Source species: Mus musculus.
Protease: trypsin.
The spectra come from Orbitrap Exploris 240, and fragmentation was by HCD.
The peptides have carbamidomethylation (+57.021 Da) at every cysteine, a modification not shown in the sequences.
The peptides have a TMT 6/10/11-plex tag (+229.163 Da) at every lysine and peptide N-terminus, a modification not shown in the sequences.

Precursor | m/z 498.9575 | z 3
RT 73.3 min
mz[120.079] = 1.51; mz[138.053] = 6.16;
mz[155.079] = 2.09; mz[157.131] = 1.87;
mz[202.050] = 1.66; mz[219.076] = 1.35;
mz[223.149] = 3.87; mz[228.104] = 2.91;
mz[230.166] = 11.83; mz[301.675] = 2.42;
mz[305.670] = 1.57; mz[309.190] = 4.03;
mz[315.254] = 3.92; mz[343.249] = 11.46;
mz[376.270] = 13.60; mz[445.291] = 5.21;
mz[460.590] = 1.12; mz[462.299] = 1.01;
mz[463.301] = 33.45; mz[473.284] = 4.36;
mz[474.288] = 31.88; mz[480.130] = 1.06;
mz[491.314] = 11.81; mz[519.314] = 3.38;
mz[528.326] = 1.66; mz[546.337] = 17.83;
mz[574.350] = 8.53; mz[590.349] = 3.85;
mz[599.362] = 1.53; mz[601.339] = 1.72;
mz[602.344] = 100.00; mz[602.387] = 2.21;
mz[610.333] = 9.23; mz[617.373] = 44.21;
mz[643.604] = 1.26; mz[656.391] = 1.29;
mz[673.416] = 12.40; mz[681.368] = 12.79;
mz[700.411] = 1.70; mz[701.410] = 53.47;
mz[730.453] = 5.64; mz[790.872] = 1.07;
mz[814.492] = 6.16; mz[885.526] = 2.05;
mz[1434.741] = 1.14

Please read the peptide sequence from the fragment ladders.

With m/z 498.9575 and charge 3+, the precursor has a neutral mass of 1493.851 Da.

Reading the y ions from the C-terminus, with water plus a proton (19.018) as the start:
y1 376.270: +357.252 = K(+229.16)
y2 463.301: +87.031 = S
y3 610.333: +147.032 = M(+15.99)
y4 681.368: +71.035 = A
The last y ion falls 813.49 short of MH+, which corresponds to a gap, left open

Start at 1.007 (a proton) and follow the b series from the N-terminus:
b1 343.249: +342.242 = L/I with the terminal +229.16
b2 474.288: +131.039 = M
b3 602.344: +128.056 = Q
b4 701.410: +99.066 = V
b5 814.492: +113.082 = L/I
b6 885.526: +71.034 = A
Step from the last b ion to MH+ less water: 591.32 = a gap, left open

Result: IMQVIAM[+15.9949]SK, 1493.872 Da (calculated). Telling L from I takes more than these masses.

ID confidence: 99%
Identified fragments:
mz,ion
376.270,y1
463.301,y2
610.333,y3
305.670,y3++
681.368,y4
343.249,b1
474.288,b2
602.344,b3
701.410,b4
814.492,b5
885.526,b6
445.291,y2-H2O
223.149,y2-H2O++
546.337,y3-CH4SO
617.373,y4-CH4SO
730.453,y5-CH4SO
315.254,a1
574.350,a3
673.416,a4
219.076,internal-AM[+15.9949]
230.166,intact tag